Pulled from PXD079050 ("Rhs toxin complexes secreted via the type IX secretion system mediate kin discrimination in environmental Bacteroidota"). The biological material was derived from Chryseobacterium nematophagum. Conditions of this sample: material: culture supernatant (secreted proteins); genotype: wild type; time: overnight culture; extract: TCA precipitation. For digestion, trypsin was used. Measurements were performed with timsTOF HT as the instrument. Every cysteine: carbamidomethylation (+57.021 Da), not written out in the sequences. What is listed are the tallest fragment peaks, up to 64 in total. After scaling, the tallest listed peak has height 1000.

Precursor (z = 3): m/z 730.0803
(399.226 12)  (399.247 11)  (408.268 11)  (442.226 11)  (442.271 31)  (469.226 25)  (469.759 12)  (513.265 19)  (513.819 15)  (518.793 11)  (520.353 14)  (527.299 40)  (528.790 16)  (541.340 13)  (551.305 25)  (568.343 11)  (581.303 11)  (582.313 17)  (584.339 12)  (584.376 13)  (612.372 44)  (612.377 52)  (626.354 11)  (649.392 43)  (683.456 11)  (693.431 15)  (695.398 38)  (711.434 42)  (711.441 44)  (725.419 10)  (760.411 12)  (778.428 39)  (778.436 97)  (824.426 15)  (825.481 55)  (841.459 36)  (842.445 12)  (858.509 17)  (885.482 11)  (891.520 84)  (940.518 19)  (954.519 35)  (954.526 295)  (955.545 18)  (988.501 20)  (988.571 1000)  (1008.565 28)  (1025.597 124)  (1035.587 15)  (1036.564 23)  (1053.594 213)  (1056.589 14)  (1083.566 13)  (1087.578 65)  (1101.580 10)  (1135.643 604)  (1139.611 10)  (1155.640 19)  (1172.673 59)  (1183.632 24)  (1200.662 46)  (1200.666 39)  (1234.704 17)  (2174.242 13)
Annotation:
520.353,y4
649.392,y5 +E
778.436,y6 +E
891.520,y7 +I
988.571,y8 +P
1135.643,y9 +F
1234.704,y10 +V
442.271,b4
612.372,b6 +GL
711.441,b7 +V
825.481,b8 +N
954.526,b9 +E
1053.594,b10 +V
527.299,b10^2+
1200.662,b11 +F
693.431,b7-H2O
1035.587,b10-H2O
1036.564,b10-NH3
518.793,b10-NH3^2+
1183.632,b11-NH3
584.376,a6
1025.597,a10
1172.673,a11
469.226,internal-PIEE
582.313,internal-PIEEL
695.398,internal-PIEELL
Candidate peptides:
1. AKEIGLVNEVFPIEELLFK: 0.99
PTMs: none
Elemental formula: C104H166N22O29
Calculated monoisotopic mass: 2187.2191 Da
Error: -0.0 ppm
Share of listed intensity explained: 80%
Bond coverage: 11 of 18
Precursor neutral mass: 2187.219 Da